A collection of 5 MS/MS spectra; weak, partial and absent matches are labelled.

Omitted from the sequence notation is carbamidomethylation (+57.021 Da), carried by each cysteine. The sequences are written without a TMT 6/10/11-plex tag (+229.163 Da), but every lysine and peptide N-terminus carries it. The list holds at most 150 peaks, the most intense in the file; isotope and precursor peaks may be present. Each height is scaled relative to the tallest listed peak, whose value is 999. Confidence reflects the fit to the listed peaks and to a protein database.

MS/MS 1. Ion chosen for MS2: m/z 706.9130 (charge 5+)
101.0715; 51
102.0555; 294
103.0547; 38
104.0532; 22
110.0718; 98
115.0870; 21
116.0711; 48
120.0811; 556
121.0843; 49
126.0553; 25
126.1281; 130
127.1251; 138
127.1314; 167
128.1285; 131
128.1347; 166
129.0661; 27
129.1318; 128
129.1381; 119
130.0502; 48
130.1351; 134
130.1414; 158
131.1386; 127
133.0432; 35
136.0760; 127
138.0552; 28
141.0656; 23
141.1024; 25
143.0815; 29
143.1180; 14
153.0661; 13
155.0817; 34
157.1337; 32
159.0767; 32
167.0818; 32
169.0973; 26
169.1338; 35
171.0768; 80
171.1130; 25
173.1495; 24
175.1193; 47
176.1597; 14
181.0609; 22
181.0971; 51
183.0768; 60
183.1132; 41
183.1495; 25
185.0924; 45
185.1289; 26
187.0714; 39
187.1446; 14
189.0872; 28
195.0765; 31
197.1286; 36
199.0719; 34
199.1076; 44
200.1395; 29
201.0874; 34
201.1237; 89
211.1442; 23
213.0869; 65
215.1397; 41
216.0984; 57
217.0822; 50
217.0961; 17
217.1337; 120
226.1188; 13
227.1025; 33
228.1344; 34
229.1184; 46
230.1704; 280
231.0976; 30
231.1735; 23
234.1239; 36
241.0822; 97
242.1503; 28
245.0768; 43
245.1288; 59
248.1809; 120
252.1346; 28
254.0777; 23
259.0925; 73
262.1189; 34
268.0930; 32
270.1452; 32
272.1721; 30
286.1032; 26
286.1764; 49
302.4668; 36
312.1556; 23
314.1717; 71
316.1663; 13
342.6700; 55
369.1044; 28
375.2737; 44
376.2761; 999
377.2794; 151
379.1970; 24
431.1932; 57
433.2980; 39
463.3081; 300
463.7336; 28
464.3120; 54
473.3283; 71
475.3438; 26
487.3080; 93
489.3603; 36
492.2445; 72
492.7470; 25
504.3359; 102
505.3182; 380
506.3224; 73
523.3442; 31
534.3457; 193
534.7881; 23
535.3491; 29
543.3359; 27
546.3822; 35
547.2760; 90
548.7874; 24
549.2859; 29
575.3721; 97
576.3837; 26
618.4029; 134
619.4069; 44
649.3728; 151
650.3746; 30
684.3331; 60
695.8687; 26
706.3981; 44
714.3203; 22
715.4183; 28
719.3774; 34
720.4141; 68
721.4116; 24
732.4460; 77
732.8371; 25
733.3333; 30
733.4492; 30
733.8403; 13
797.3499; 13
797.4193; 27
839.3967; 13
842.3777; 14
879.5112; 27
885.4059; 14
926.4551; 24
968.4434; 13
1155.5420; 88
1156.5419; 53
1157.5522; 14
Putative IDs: unassigned

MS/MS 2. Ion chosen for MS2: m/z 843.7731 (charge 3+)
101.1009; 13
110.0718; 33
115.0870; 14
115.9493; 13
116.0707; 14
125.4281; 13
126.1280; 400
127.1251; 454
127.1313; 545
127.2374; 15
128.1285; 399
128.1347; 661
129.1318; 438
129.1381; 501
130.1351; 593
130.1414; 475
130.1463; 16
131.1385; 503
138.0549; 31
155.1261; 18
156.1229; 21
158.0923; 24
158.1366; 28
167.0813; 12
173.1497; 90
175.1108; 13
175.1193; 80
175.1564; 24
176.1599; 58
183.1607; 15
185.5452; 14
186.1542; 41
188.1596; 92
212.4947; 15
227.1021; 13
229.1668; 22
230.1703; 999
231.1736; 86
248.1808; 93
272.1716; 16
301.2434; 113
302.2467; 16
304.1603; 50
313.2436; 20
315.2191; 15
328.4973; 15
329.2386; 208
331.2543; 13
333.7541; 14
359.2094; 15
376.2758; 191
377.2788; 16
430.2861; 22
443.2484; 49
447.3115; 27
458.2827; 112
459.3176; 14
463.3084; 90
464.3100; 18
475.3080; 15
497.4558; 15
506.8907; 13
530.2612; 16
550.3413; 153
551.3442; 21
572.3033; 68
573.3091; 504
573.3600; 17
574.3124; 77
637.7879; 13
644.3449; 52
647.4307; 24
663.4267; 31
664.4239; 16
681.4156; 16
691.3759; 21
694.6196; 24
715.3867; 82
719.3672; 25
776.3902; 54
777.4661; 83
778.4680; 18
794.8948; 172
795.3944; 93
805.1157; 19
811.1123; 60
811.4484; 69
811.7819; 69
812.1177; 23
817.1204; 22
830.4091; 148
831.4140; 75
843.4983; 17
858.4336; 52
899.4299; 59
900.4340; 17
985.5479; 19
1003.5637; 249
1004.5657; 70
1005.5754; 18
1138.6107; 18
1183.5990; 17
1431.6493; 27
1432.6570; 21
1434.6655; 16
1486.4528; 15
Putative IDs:
- VEDAADS[Phospho]ATKPENLSSK: leaning, 80%
- VEDAADSAT[Phospho]KPENLSSK: doubtful, 20%
The peaks do not settle the modification site.
Fragment ions (best match): reporter at 126.1280, reporter at 127.1251, reporter at 127.1313, reporter at 128.1285, reporter at 128.1347, reporter at 129.1318, reporter at 129.1381, reporter at 130.1351, reporter at 130.1414, reporter at 130.1463, reporter at 131.1385, int PE at 227.1021, tag ion at 230.1703, tag ion iso1 at 231.1736, a1 at 301.2434, a1 iso1 at 302.2467, b1 at 329.2386, y1 at 376.2758, y1 iso1 at 377.2788, a2 at 430.2861, b2 at 458.2827, int TK at 459.3176, y2 at 463.3084, y2 iso1 at 464.3100, y3 at 550.3413, y3 iso1 at 551.3442, b3 at 573.3091, b3 iso1 at 574.3124, b4 at 644.3449, y4 at 663.4267, y4 iso1 at 664.4239, b5 at 715.3867, y5 at 777.4661, y5 iso1 at 778.4680, p-H3PO4+++ at 811.1123, p-H3PO4+++ iso1 at 811.4484, p-H3PO4+++ iso2 at 811.7819, p-H3PO4+++ iso3 at 812.1177, b6 at 830.4091, b6 iso1 at 831.4140, b7-H3PO4 at 899.4299, b7-H3PO4 iso1 at 900.4340, y7-H2O at 985.5479, y7 at 1003.5637, y7 iso1 at 1004.5657, y7 iso2 at 1005.5754

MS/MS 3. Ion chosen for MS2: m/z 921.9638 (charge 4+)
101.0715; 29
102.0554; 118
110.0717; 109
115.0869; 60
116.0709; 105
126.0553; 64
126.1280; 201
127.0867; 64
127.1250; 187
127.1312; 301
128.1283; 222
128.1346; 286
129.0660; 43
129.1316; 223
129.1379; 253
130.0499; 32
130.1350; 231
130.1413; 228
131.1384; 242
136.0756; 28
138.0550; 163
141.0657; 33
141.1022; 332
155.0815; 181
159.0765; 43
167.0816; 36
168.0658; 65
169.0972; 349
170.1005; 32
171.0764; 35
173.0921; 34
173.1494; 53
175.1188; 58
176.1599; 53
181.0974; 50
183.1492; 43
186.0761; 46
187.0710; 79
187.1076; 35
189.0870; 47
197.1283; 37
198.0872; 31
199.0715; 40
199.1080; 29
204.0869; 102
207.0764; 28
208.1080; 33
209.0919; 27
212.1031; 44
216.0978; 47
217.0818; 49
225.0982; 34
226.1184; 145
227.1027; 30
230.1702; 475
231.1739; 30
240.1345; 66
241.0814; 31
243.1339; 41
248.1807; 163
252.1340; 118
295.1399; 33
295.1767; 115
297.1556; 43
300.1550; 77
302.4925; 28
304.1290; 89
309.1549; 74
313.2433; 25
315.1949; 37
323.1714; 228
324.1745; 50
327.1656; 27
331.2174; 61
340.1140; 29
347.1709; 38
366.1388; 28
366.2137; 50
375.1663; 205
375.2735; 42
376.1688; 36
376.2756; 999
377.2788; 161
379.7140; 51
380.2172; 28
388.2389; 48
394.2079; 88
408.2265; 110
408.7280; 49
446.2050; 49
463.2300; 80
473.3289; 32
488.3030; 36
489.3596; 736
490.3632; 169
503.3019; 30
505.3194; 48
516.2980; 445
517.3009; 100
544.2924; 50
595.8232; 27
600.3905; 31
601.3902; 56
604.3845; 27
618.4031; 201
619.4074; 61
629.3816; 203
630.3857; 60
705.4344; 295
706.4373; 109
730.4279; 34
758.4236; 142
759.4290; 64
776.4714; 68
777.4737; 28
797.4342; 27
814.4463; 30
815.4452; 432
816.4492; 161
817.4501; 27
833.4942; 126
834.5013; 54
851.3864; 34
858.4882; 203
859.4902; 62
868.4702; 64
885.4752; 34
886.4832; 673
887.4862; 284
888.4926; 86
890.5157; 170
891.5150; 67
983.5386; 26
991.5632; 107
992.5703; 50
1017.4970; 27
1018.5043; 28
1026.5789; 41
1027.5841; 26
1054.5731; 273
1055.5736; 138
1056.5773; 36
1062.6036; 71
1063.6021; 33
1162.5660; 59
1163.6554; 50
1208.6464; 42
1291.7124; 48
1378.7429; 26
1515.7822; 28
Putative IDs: no peptide assigned

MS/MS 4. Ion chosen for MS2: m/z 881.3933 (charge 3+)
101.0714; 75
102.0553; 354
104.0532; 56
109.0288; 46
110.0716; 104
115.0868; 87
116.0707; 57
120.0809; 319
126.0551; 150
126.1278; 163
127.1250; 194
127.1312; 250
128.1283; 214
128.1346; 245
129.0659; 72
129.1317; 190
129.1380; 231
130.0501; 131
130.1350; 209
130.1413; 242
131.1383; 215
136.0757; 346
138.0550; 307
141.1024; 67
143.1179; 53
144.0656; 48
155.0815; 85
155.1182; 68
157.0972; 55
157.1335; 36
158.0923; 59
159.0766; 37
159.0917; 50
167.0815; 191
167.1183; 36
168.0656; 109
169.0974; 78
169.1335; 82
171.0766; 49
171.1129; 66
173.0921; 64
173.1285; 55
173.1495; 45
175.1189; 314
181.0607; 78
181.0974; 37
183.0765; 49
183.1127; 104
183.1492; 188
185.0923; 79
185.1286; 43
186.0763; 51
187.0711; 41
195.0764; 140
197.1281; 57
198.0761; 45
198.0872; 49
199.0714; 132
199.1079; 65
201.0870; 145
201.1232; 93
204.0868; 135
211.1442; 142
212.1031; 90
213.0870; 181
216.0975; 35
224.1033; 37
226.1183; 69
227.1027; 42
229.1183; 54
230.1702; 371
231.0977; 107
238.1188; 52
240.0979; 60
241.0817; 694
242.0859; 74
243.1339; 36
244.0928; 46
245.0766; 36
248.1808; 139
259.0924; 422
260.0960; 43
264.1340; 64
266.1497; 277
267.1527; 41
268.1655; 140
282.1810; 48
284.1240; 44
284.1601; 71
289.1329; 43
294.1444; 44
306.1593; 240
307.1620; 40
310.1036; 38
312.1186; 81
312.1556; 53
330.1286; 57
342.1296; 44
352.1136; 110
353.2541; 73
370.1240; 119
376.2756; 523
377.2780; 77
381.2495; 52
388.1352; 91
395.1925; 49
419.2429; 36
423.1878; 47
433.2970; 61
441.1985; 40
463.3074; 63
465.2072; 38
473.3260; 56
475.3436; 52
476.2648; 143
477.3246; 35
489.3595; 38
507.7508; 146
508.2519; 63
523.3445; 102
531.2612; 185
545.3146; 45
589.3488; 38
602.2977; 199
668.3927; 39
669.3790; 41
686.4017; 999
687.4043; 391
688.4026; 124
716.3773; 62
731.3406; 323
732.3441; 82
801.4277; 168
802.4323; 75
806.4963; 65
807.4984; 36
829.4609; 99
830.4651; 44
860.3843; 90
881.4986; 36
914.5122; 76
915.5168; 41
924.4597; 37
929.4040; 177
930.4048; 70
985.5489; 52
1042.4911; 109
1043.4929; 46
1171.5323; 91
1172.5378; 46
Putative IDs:
- GEDAEES[Phospho]LEEEEALDPLGIMR via the M+1 peak: fairly confident, 90%
Mods: phosphorylation on S7
Fragment ions: imm E at 102.0553, imm M at 104.0532, reporter at 126.1278, reporter at 127.1250, reporter at 127.1312, reporter at 128.1283, reporter at 128.1346, reporter at 129.1317, reporter at 129.1380, reporter at 130.1350, reporter at 130.1413, reporter at 131.1383, y1-NH3 at 158.0923, y1 at 175.1189, tag ion at 230.1702, int PLG at 268.1655, y2-NH3 at 289.1329, y2 at 306.1593, y2 iso1 at 307.1620, int AEE-H2O at 312.1186, int AEE at 330.1286, int EEE-H2O at 370.1240, int PLGI at 381.2495, int EEE at 388.1352, y3 at 419.2429, y4 at 476.2648, b3 at 531.2612, y5 at 589.3488, b4 at 602.2977, y6-NH3 at 669.3790, y6 at 686.4017, y6 iso1 at 687.4043, y6 iso2 at 688.4026, b5 at 731.3406, b5 iso1 at 732.3441, y7 at 801.4277, y7 iso1 at 802.4323, b6 at 860.3843, y8 at 914.5122, y8 iso1 at 915.5168, b7-H3PO4 at 929.4040, b7-H3PO4 iso1 at 930.4048, y9 at 985.5489, b8-H3PO4 at 1042.4911, b8-H3PO4 iso1 at 1043.4929, b9-H3PO4 at 1171.5323, b9-H3PO4 iso1 at 1172.5378

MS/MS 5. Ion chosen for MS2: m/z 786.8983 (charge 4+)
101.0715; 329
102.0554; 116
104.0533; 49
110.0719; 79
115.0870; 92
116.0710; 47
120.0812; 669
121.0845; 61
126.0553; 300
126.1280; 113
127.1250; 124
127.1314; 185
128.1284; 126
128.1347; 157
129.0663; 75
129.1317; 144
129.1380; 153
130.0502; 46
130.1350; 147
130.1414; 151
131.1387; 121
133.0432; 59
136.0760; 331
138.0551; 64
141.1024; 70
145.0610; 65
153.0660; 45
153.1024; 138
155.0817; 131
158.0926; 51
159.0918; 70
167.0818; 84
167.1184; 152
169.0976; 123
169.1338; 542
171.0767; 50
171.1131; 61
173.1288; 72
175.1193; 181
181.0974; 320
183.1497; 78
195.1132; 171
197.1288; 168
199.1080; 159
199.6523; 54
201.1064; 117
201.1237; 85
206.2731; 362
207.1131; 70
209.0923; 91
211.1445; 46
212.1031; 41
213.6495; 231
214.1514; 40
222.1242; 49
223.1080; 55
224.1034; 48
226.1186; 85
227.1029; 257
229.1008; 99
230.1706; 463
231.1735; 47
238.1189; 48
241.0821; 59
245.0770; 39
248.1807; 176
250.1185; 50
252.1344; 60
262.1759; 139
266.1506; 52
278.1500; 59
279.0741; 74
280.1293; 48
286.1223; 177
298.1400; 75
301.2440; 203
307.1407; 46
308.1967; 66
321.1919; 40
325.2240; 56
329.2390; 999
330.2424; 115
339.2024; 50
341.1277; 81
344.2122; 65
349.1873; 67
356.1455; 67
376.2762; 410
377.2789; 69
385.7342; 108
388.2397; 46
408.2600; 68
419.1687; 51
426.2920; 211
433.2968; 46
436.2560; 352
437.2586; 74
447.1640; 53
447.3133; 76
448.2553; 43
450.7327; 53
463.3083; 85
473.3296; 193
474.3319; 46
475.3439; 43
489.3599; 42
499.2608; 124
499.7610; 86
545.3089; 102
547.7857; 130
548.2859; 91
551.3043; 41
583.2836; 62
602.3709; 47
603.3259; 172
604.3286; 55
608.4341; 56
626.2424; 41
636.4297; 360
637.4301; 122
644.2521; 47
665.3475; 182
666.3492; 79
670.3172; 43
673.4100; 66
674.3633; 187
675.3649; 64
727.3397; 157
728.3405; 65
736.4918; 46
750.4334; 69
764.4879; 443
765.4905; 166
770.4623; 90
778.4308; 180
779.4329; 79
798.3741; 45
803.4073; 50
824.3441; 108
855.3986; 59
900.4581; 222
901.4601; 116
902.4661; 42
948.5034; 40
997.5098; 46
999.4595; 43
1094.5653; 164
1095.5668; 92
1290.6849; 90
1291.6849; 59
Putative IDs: no peptide assigned

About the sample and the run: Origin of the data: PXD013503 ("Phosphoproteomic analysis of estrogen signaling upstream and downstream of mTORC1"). The sample originates from Homo sapiens. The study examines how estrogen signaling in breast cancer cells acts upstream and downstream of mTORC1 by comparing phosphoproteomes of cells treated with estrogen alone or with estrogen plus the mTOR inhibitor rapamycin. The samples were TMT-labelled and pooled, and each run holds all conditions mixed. Data acquired on Q Exactive.